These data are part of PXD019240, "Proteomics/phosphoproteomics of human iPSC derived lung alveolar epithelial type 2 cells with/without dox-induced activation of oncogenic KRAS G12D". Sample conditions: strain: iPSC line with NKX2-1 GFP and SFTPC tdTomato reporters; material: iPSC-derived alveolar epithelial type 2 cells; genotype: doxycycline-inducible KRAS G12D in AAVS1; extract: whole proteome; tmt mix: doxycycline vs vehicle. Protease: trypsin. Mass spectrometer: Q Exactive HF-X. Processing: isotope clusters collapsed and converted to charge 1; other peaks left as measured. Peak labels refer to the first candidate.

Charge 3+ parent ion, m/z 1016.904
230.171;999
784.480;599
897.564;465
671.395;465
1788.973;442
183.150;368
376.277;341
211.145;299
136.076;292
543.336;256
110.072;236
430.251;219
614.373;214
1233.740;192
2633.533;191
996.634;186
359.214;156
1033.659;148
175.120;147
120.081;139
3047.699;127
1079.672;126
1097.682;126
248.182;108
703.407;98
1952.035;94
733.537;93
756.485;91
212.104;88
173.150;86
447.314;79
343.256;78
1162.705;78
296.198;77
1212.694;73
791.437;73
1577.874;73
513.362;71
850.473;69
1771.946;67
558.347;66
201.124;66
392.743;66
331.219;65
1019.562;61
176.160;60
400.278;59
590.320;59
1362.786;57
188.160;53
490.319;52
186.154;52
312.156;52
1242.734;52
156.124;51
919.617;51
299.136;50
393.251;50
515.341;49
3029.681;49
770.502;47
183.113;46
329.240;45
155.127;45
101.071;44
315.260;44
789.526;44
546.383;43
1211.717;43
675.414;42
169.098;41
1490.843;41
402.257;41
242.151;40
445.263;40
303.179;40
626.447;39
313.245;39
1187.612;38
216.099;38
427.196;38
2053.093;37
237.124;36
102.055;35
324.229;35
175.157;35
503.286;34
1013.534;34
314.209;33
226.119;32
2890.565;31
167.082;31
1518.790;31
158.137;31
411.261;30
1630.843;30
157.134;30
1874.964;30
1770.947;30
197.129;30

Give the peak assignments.
101.071 Imm-Q | 102.055 Imm-E | 136.076 Imm-Y | 183.113 int. VT-H2O | 201.124 int. VT | 212.104 int. PN | 216.099 int. SQ | 230.171 whole tag | 242.151 int. LAG | 296.198 int. LVT-H2O | 299.136 int. PNS | 314.209 int. LVT | 331.219 a1 | 359.214 b1 | 376.277 y1 | 402.257 a2 | 427.196 int. PNSQ | 430.251 b2 | 515.341 a3 | 543.336 b3 | 614.373 b4 | 671.395 b5 | 733.537 y2 | 756.485 a6 | 784.480 b6 | 897.564 b7 | 919.617 y3 | 996.634 b8 | 1033.659 y4 | 1079.672 b9-H2O | 1097.682 b9 | 1162.705 y5 | 1233.740 y6 | 1242.734 b10-H2O | 1362.786 y7 | 1490.843 y8 | 1577.874 y9 | 1770.947 y11-H2O | 1771.946 y11-NH3 | 1788.973 y11 | 1952.035 y12 | 2053.093 y13

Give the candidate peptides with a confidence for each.
[+229.1629]-EALAGLLVTYPNSQEAENWK[+229.1629]K[+229.1629]
Probability correct: 99%

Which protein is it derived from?
Microtubule-actin cross-linking factor 1, isoforms 1/2/3/4/5 (MACF1, Q9UPN3), residues 4529 to 4549.

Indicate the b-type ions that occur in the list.
b1, b2, b3, b4, b5, b6, b7, b8 and b9.